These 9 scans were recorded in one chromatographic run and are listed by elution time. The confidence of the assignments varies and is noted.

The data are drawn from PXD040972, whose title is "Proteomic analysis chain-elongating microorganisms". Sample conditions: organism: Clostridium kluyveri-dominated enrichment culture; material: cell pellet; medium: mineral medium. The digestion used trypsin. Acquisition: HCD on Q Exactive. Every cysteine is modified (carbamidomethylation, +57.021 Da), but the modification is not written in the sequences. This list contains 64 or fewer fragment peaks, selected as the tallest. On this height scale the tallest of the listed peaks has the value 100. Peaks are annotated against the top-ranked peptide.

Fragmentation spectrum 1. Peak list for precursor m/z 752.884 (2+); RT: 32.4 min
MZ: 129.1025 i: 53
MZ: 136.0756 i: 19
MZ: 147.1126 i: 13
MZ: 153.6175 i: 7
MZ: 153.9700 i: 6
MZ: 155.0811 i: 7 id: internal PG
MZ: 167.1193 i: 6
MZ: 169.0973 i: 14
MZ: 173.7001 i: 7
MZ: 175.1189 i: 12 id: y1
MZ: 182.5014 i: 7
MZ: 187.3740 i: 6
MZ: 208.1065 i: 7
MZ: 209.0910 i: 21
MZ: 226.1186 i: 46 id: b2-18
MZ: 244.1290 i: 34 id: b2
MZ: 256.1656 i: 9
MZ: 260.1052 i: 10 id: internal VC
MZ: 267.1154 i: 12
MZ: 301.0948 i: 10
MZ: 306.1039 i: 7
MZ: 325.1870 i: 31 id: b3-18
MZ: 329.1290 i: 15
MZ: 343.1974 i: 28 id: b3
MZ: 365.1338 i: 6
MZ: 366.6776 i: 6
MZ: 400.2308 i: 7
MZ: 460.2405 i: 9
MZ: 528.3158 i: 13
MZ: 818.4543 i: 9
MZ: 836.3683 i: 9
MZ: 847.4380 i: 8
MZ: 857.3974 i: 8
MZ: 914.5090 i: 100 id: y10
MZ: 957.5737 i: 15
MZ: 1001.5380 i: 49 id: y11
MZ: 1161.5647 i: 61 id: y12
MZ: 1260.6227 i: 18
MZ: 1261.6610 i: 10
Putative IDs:
1. DKVCSPGGSTIAGVR selected as M+1 (90%)
Modified residues: only the fixed ones | Order taken from the database: D1-K2, P6-V14

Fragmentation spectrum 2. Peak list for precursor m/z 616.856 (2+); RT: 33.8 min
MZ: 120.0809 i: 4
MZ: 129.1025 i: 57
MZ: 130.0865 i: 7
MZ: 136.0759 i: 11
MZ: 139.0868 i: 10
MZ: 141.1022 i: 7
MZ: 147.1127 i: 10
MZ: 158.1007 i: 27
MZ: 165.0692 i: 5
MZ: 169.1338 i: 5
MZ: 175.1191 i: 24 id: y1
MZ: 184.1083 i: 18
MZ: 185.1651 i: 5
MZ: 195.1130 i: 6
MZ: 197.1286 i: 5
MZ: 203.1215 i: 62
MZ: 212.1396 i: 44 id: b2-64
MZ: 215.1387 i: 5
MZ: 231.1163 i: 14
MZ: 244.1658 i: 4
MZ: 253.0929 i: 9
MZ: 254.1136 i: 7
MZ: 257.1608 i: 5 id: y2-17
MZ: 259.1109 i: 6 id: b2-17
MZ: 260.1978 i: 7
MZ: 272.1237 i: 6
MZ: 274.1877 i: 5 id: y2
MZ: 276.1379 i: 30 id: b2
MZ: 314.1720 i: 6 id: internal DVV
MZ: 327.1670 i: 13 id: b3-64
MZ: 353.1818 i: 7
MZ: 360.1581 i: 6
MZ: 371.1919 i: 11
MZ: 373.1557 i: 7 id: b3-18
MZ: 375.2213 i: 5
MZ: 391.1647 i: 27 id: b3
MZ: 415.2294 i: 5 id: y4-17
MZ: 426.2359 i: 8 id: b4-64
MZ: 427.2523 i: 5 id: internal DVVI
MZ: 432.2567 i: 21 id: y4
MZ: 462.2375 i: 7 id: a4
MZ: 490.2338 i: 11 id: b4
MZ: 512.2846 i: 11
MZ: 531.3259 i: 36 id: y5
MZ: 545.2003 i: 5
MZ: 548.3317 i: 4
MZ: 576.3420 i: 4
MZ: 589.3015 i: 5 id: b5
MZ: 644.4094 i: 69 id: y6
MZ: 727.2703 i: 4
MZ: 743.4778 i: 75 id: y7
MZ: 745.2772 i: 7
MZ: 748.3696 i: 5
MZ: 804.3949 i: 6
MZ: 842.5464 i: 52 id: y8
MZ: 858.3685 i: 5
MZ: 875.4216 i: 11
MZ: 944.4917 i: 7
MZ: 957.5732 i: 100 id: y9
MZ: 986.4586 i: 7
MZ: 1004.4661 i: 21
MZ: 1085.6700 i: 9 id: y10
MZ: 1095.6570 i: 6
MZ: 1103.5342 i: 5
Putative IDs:
1. M[Oxidation]KDVVIVSAVR (75%)

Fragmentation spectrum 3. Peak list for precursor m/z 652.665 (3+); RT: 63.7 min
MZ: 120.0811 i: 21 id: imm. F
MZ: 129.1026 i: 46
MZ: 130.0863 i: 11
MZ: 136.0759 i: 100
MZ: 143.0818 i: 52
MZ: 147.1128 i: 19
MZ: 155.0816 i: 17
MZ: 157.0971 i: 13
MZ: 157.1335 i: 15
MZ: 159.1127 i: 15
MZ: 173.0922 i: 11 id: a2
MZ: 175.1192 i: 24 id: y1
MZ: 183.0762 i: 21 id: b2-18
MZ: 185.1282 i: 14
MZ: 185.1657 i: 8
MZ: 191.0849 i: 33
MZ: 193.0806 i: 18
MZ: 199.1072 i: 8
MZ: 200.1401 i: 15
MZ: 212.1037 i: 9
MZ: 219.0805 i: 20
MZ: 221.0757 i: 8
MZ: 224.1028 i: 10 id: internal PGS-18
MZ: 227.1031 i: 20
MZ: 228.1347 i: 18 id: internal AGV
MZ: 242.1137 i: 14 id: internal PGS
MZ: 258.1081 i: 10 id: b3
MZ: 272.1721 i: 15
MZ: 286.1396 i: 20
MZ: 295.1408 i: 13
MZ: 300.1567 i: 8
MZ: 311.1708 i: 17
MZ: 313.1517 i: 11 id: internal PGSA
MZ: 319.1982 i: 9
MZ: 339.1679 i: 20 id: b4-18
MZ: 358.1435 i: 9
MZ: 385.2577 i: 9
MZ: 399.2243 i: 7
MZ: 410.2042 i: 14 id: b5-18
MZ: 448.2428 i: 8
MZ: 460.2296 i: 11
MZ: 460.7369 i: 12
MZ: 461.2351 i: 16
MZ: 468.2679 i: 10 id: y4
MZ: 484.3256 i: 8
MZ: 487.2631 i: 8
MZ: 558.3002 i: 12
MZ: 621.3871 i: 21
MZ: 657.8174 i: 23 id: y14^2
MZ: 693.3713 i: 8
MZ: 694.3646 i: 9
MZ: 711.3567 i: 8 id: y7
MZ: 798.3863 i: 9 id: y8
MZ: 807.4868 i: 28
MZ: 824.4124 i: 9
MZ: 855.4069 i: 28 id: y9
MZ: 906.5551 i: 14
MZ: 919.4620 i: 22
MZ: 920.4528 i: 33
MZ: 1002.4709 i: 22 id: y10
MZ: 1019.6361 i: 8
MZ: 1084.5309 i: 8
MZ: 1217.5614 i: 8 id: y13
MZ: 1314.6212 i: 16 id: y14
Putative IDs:
1. EAGVAIVPGSAFGSGGEGHVR selected as M+2 (90%)
Modified residues: none | Order taken from the database: E1-G3, V4-V7, G9-A11, G15-E17, G18-V20

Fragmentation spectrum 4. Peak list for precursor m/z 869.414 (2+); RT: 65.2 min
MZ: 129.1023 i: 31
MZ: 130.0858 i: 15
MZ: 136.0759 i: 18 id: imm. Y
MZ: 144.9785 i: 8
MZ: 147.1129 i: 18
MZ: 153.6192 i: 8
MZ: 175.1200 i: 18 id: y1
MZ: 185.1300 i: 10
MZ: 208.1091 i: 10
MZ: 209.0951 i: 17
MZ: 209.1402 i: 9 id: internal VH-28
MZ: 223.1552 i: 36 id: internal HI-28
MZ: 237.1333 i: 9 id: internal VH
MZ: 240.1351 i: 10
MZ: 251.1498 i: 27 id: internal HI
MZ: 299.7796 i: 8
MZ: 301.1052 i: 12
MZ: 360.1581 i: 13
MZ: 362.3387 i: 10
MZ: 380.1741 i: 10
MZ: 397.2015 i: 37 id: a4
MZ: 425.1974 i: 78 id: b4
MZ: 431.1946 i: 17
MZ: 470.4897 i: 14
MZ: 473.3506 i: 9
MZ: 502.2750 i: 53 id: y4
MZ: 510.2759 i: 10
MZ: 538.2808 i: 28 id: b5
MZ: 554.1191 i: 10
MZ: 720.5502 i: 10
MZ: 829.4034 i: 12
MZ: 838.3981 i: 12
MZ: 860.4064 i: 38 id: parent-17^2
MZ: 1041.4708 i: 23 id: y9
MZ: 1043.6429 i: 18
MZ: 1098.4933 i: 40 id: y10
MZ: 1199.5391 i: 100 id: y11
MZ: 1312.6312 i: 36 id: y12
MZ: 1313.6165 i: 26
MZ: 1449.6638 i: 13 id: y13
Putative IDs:
1. GMVHITGGGFYDNVNR selected as M+1 (90%)
Modified residues: none | Order taken from the database: G1-V3, G8-D12, N13-N15

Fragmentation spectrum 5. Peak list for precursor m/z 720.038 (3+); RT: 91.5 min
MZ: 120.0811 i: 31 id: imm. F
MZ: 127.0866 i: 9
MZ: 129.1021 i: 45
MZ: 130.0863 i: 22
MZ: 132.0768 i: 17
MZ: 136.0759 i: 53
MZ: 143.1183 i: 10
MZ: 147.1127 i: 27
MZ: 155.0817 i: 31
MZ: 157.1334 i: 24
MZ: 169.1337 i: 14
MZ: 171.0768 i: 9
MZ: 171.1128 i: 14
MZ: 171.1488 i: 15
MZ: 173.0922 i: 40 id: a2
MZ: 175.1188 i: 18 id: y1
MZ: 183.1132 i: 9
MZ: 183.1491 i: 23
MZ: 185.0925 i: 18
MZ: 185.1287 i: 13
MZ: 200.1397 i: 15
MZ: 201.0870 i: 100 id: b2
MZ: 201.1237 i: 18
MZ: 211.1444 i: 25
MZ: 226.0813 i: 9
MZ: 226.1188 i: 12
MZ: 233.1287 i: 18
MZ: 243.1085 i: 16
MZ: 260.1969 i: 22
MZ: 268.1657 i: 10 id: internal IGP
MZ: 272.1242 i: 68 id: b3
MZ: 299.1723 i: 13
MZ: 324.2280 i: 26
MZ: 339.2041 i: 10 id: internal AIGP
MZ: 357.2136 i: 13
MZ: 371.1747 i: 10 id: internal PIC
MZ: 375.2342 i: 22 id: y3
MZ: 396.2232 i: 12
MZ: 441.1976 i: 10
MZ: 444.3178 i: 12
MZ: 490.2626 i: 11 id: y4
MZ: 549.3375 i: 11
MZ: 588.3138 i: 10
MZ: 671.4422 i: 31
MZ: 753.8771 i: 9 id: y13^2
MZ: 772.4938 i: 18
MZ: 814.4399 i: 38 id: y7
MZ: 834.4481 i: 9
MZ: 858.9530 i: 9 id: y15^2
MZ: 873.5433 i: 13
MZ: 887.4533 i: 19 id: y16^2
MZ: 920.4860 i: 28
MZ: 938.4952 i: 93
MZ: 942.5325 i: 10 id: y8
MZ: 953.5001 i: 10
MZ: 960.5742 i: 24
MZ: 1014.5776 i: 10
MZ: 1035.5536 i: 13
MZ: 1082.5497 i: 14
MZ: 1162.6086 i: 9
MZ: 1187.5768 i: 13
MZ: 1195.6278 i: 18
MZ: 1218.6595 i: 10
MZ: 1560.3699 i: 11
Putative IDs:
1. AEAIGPICQ[Deamidated]GFAKPINDLSR (25%)

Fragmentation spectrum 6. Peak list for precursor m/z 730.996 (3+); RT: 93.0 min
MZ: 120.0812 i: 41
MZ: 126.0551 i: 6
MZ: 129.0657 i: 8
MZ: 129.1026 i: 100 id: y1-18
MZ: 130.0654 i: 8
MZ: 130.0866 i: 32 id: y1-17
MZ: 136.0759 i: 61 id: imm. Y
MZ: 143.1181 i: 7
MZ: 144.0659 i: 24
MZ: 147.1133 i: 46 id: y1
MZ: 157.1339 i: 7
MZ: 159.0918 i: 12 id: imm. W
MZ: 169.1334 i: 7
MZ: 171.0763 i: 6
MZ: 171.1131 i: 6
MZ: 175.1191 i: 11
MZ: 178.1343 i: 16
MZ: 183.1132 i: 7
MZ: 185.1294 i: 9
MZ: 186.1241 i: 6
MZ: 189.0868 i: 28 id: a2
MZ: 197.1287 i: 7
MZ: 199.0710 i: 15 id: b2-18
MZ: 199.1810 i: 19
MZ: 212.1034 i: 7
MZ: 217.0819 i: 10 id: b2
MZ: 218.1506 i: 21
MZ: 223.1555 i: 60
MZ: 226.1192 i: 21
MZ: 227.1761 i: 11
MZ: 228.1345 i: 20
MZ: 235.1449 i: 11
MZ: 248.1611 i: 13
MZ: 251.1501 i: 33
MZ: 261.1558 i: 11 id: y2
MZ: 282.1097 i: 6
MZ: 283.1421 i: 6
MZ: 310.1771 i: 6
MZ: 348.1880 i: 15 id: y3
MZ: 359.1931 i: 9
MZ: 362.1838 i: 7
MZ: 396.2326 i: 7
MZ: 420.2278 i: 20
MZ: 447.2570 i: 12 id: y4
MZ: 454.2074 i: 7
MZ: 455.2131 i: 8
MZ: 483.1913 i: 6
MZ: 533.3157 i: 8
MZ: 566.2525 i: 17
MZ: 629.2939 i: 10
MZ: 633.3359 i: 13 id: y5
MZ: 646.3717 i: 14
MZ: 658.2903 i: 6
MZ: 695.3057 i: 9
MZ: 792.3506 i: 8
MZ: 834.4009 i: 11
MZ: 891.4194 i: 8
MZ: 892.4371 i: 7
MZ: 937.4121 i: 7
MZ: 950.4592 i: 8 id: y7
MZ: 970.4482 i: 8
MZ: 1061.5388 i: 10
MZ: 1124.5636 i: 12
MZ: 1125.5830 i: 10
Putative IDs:
1. DTTDYEHLQHMWWVSNK selected as M+1 (90%)
Modified residues: none | Order taken from the database: D1-T2, T3-H10, M11-W12

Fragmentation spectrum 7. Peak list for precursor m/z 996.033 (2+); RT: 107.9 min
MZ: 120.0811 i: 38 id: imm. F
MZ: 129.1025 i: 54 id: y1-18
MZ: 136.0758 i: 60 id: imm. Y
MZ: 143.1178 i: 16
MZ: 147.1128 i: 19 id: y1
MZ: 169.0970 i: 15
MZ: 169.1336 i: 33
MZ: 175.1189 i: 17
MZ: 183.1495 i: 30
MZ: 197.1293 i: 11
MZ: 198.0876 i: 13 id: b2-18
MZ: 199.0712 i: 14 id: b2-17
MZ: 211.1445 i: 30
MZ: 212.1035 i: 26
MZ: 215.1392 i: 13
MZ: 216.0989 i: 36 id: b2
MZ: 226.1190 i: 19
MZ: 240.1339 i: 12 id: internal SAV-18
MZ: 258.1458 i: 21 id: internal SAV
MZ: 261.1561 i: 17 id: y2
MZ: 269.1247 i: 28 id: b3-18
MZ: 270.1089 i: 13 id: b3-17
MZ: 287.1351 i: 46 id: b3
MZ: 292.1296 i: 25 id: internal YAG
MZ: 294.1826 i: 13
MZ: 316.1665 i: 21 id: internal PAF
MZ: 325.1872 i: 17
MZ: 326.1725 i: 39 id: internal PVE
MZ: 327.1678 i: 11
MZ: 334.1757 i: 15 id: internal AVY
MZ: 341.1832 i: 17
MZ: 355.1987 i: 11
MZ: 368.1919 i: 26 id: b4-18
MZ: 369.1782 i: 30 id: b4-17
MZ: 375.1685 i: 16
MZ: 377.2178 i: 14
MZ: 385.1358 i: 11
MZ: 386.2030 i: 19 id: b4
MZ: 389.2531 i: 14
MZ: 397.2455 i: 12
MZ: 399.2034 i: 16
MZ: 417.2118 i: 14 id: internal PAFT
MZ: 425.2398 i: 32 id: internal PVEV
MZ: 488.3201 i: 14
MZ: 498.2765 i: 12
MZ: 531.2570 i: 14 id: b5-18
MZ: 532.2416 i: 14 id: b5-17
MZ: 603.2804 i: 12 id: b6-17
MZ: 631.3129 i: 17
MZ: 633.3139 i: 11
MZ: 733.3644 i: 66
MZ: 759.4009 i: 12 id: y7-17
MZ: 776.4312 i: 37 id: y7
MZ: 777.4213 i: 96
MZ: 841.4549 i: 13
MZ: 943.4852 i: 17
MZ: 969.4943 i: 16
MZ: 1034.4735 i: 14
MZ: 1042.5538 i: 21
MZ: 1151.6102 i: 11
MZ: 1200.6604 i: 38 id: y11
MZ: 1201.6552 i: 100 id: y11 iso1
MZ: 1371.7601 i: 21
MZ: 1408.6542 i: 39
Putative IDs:
1. QSAVYAGLPVEVPAFTVNK selected as M+1 (25%)
2. QSAVYAGLPVEVPAFTVN[Deamidated]K (15%)

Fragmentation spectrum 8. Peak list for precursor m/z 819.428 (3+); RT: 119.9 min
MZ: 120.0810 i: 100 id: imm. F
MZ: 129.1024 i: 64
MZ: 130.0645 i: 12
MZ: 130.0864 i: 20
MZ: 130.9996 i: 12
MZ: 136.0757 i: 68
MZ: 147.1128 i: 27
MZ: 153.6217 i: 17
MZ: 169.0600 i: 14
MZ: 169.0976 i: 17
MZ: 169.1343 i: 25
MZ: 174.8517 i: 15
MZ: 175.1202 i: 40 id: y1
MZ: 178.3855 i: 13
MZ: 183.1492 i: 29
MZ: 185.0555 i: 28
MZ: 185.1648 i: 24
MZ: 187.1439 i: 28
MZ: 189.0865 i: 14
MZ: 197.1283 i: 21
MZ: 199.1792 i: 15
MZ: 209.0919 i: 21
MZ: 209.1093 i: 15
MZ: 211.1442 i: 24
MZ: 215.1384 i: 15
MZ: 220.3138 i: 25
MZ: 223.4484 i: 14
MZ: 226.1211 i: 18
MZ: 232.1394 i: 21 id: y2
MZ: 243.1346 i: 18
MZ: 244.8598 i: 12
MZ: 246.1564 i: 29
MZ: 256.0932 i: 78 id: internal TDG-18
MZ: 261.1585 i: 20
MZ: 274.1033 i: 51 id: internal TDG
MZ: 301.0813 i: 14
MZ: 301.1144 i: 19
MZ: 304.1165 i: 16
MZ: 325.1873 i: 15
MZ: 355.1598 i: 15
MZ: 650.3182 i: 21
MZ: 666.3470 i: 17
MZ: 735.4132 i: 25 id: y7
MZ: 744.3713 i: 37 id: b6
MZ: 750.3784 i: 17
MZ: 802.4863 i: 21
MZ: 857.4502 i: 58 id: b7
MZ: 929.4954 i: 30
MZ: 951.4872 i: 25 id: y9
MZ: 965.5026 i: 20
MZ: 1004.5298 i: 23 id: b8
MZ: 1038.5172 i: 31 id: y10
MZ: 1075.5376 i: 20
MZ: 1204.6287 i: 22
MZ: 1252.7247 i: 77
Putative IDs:
1. REDFPVIFAQLTSTDGSFLVGR selected as M+1 (90%)
Modified residues: none | Order taken from the database: R1-V6, A9-T12, T14-D15, G16-V20

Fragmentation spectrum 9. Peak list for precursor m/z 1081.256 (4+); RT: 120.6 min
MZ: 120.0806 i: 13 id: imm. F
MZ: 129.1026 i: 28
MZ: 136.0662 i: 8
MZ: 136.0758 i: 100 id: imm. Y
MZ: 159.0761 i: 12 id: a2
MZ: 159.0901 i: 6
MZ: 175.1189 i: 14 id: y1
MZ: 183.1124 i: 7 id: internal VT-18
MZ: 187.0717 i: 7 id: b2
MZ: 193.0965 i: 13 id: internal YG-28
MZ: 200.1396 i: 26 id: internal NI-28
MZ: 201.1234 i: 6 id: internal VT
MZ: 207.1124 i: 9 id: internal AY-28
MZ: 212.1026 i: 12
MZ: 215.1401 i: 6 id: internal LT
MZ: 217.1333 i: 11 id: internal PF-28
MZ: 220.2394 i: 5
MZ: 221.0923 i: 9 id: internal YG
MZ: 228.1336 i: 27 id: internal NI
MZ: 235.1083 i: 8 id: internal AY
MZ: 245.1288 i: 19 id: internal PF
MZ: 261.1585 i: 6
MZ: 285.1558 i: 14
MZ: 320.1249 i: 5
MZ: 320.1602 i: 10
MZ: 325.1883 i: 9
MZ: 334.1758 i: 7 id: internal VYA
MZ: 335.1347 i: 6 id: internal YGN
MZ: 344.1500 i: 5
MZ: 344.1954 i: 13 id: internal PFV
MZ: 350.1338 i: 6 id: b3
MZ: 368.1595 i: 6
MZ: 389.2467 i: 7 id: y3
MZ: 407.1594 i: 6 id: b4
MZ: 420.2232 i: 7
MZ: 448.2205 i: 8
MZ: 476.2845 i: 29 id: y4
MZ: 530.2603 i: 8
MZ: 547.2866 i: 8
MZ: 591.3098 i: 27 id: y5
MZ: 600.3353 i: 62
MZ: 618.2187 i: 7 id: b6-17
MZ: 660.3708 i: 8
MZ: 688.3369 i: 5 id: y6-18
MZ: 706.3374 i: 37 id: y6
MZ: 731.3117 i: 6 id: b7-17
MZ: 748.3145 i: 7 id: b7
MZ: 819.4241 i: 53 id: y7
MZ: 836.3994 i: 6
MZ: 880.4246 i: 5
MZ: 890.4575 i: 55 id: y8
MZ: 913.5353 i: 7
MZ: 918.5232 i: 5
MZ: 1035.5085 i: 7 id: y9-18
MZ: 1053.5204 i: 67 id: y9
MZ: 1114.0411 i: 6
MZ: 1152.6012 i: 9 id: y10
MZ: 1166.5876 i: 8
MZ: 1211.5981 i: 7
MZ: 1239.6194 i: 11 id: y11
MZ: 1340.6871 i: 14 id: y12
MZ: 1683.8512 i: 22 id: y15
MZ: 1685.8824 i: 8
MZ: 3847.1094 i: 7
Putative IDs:
1. DAYGNNIEEDTYESFELTEDSSKPFVTSVYALDDSTIR selected as M+1 (85%)
Modified residues: none | Order taken from the database: D1-A2, N5-I7, E8-K23, P24-V26, T36-I37